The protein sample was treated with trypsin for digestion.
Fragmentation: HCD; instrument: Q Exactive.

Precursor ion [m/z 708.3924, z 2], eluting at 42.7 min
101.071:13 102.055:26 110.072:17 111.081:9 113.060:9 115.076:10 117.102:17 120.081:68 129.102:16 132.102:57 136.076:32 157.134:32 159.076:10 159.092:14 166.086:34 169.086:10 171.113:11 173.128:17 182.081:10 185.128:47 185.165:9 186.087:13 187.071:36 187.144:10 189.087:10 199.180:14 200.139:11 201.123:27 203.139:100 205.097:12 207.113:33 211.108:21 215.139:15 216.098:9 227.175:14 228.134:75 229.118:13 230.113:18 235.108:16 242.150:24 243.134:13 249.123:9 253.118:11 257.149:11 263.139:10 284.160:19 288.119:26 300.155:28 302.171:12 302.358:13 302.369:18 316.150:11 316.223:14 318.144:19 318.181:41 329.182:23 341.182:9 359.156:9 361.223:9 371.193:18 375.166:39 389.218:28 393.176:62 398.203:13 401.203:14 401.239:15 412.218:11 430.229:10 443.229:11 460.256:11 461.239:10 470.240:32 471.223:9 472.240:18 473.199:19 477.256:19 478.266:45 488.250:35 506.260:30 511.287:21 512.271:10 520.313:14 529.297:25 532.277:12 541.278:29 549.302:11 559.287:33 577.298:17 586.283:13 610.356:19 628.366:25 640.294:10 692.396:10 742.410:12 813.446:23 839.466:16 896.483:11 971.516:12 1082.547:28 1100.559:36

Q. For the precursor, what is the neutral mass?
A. The value is 1414.770 Da, the product of (m/z − 1.00728) and 2.

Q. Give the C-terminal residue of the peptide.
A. Leucine or isoleucine (L/I)

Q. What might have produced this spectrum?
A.
- VQTSLVNATGELAL (very strong, 99%)

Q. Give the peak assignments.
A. y1+ 132.102 | y2+ 203.139 | y3+ 316.223 | b2+ 228.134 | b3+ 329.182 | b5+ 529.297 | b6+ 628.366 | b7+ 742.410 | b8+ 813.446 | b10+ 971.516 | b11+ 1100.559 | y2-H2O+ 185.128 | b2-NH3+ 211.108 | b4-H2O+ 398.203 | b5-H2O+ 511.287 | b5-NH3+ 512.271 | b6-H2O+ 610.356 | b9-H2O+ 896.483 | b11-H2O+ 1082.547 | a2+ 200.139 | internal-ATG 230.113 | internal-TSL-H2O 284.160 | internal-TGE 288.119 | internal-GEL 300.155 | internal-TSL 302.171 | internal-ATGE 359.156 | internal-GELA 371.193 | internal-TGEL 401.203 | internal-TSLV 401.239 | internal-QTSL 430.229 | Imm-Q 101.071 | Imm-E 102.055